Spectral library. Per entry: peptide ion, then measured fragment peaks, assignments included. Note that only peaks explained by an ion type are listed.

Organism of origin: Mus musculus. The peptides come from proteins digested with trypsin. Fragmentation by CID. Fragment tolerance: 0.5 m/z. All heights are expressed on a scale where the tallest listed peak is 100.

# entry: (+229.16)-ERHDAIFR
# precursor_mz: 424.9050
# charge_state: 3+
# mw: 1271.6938
|mass|Abundance|annotation|
|---:|---:|---:|
|175.07|19.8|y1|
|258.18|13.8|b2++|
|322.16|4.1|y2|
|326.76|17.1|b3++|
|359.12|7.1|b1|
|379.71|22.5|y6++|
|384.18|100.0|b4++|
|435.14|3.7|y3|
|457.77|10.7|y7++|
|476.29|20.5|b6++|
|506.21|53.6|y4|
|507.29|7.9|y4 isotope|
|515.12|12.8|b2|
|516.12|4.5|b2 isotope|
|549.81|32.2|b7++|
|621.09|25.4|y5|
|622.11|4.0|y5 isotope|
Match probability: 99%